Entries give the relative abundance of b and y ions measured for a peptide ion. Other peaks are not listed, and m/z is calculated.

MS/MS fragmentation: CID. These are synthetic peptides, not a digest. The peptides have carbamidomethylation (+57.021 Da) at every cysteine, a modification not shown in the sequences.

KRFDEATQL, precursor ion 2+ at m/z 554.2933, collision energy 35
260.160  10 y2
274.153  1 b4^2
285.203  4 b2
338.674  1 b5^2
361.208  7 y3
374.193  3 b6^2
424.717  9 b7^2
432.245  4 y4
432.272  4 b3
488.746  100 b8^2
547.299  29 b4
561.288  5 y5
676.315  18 y6
676.341  18 b5
747.378  31 b6
823.383  2 y7
848.426  27 b7
976.485  3 b8
979.484  4 y8

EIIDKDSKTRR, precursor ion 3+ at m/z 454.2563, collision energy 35
175.119  13 y1
243.134  6 b2
280.685  1 y4^2
324.201  100 y5^2
331.220  2 y2
356.218  1 b3
381.714  9 y6^2
401.203  1 b7^2
432.268  21 y3
445.762  25 y7^2
465.251  1 b8^2
471.245  4 b4
503.275  37 y8^2
515.774  4 b9^2
559.817  96 y9^2
593.825  29 b10^2
599.340  2 b5
616.359  7 y10^2
647.395  2 y5
714.367  7 b6
762.422  1 y6
801.399  1 b7
929.494  1 b8
1005.544  1 y8
1030.542  1 b9

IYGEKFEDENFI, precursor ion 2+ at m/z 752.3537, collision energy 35
277.155  14 b2
279.170  31 y2
334.176  3 b3
369.695  1 b6^2
393.213  10 y3
434.216  1 b7^2
463.219  13 b4
521.248  4 y8^2
522.256  7 y4
556.251  4 b9^2
591.314  17 b5
613.272  29 b10^2
614.280  7 y10^2
637.283  13 y5
686.806  100 b11^2
695.812  16 y11^2
738.382  13 b6
766.325  5 y6
867.425  37 b7
913.394  12 y7
982.452  19 b8
1041.489  10 y8
1111.494  24 b9
1170.531  5 y9
1225.537  55 b10
1227.553  44 y10
1372.606  5 b11
1390.616  1 y11

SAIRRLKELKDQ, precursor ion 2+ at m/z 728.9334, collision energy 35
262.103  1 y2
272.160  1 b3
349.227  1 b6^2
390.198  1 y3
413.275  1 b7^2
428.262  1 b4
437.256  1 y7^2
477.796  1 b8^2
503.282  1 y4
584.363  1 b5
593.357  1 y9^2
598.385  11 b10^2
632.325  1 y5
655.899  100 b11^2
685.417  1 y11^2
697.447  1 b6
760.420  1 y6
825.542  1 b7
873.504  1 y7
954.584  1 b8
1029.605  1 y8
1067.668  1 b9
1195.763  1 b10
1310.790  1 b11

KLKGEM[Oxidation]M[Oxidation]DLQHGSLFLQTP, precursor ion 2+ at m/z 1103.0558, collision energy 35
345.177  1 y3
370.281  2 b3
427.303  1 b4
458.261  1 y4
500.267  1 y9^2
556.345  1 b5
564.296  1 y10^2
605.329  1 y5
672.326  1 b11^2
678.351  1 y12^2
703.381  1 b6
718.413  1 y6
744.353  1 b13^2
800.895  1 b14^2
805.445  1 y7
825.387  1 y14^2
850.416  1 b7
862.467  2 y8
874.429  12 b15^2
889.908  2 y15^2
918.419  1 y16^2
930.971  26 b16^2
965.443  6 b8
982.466  6 y17^2
995.000  51 b17^2
999.526  11 y9
1039.008  28 y18^2
1045.524  100 b18^2
1078.527  3 b9
1127.584  1 y10
1206.586  4 b10
1240.668  8 y11
1343.645  6 b11
1355.695  1 y12
1400.666  1 b12
1487.698  1 b13
1502.731  2 y13
1600.782  4 b14
1649.766  2 y14
1747.851  2 b15
1778.809  1 y15
1835.830  2 y16
1860.935  2 b16
1963.925  1 y17
1988.993  1 b17